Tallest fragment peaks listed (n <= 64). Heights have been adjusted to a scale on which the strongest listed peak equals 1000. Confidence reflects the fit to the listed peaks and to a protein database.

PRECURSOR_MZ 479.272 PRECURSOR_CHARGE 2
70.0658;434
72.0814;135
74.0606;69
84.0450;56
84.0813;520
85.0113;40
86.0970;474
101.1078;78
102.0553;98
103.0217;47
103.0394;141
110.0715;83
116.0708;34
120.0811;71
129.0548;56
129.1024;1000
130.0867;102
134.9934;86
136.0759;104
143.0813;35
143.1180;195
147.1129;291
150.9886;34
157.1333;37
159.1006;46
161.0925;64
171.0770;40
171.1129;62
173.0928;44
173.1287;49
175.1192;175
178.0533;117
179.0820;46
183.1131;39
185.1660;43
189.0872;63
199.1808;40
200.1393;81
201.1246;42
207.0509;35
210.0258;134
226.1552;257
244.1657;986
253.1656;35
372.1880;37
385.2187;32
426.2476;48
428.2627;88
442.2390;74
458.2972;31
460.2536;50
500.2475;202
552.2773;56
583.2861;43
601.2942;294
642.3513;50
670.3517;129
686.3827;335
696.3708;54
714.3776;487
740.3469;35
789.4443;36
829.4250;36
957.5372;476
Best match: LRDDTLPK
Conf.: firm
Intensity explained: 67% | Bond coverage: 5 of 7 | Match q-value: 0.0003
Ion assignments: 147.11 = y1, 244.17 = y2, 458.30 = y4, 385.22 = b3, 500.25 = b4, 601.29 = b5, 714.38 = b6, 129.10 = y1-H2O, 130.09 = y1-NH3, 226.16 = y2-H2O, 253.17 = b2-NH3, 583.29 = b5-H2O, 696.37 = b6-H2O, 686.38 = a6, 957.54 = precursor, 70.07 = immonium P, 74.06 = immonium T, 84.08 = immonium K-NH3, 86.10 = immonium L/I, 101.11 = immonium K

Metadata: The study's record names Chlamydomonas reinhardtii and Saccharomyces cerevisiae. Proteins were digested with trypsin. Acquisition instrument: Q Exactive HF. Multiply charged fragments may be listed at their singly charged m/z, since the data were charge-deconvoluted.